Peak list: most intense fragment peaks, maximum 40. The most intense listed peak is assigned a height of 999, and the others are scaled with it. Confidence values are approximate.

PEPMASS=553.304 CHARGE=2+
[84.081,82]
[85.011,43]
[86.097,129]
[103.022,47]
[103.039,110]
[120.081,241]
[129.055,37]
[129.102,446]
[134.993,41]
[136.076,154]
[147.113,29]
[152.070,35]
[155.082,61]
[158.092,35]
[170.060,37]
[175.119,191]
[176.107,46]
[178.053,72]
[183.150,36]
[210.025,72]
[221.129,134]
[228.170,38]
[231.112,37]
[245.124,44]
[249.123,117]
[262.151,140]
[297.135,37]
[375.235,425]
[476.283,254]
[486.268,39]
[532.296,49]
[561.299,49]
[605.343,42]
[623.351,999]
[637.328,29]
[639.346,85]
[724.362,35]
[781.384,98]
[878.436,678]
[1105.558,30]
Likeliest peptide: KVPGYGESIR [very likely]
Elemental formula: C49H80N14O15
Calculated monoisotopic mass: 1104.5928 Da
Matched intensity: 37%
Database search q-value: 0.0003
From protein: Ribosome biogenesis protein ERB1 (ERB1, Q04660)
Protein positions: 376-385
Taxon: Saccharomyces cerevisiae
Measured neutral mass: 1104.593 Da
Residues the ladder does not order: K1-V2, G6-E7, S8-I9
Fragment matches:
[84.081,82] imm(K-NH3)
[85.011,43] ?
[86.097,129] imm(L/I)
[103.022,47] ?
[103.039,110] ?
[120.081,241] ?
[129.055,37] ?
[129.102,446] ?
[134.993,41] ?
[136.076,154] imm(Y)
[147.113,29] ?
[152.070,35] ?
[155.082,61] ?
[158.092,35] y_1-NH3
[170.060,37] ?
[175.119,191] y_1
[176.107,46] ?
[178.053,72] ?
[183.150,36] ?
[210.025,72] ?
[221.129,134] ?
[228.170,38] b_2
[231.112,37] ?
[245.124,44] ?
[249.123,117] ?
[262.151,140] ?
[297.135,37] ?
[375.235,425] y_3
[476.283,254] ?
[486.268,39] y_4-H2O
[532.296,49] ?
[561.299,49] y_5
[605.343,42] ?
[623.351,999] ?
[637.328,29] ?
[639.346,85] ?
[724.362,35] y_6
[781.384,98] y_7
[878.436,678] y_8
[1105.558,30] ?

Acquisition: Organisms in this study: Chlamydomonas reinhardtii and Saccharomyces cerevisiae. Sample details: material: cell lysate; medium: full medium with 2% glucose; extract: GFP-Trap co-immunoprecipitation, on-bead tryptic digest. The digestion used trypsin. Recorded on Q Exactive HF. Fragments with a clear isotope pattern were recalculated as singly charged ions.